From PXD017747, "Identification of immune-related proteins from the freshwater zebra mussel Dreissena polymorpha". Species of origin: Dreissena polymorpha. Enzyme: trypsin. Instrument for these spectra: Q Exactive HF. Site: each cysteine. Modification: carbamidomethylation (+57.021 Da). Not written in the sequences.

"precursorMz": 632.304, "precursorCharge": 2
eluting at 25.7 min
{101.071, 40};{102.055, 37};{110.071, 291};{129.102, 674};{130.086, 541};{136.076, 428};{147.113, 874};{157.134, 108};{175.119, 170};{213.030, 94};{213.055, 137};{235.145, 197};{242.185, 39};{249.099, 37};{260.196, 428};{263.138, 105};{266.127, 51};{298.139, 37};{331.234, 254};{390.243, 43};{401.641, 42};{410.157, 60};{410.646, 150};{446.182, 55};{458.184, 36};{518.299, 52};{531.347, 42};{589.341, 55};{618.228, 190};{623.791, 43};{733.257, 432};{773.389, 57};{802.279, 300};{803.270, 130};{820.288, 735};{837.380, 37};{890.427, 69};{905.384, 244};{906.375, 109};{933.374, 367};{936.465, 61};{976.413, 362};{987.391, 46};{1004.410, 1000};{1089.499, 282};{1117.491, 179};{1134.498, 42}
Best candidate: RCEGDDSIAIK
Certainty: 0.99
Molecular formula: C50H86N16O20S
Intensity explained: 75%
Bond coverage: 7 of 10
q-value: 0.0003
Protein: phosphoenolpyruvate carboxykinase (GTP) (DPMN_174514, A0A9D4E6I1)
Protein positions: 563-573
Order not fixed by the main ion series: R1-E3, G4-D5
Matched peaks: imm(E) 102.06, y1-H2O 129.10, y1-NH3 130.09, y1 147.11, y2-H2O 242.19, y2 260.20, y3 331.23, b7-H2O++ 401.64, b7++ 410.65, b3 446.18, b8-H2O++ 458.18, y5 531.35, b5 618.23, p-NH3++ 623.79, b6 733.26, b7-H2O 802.28, b7 820.29, a8 905.38, b8 933.37, a9 976.41, b9-NH3 987.39, b9 1004.41, a10 1089.50, b10 1117.49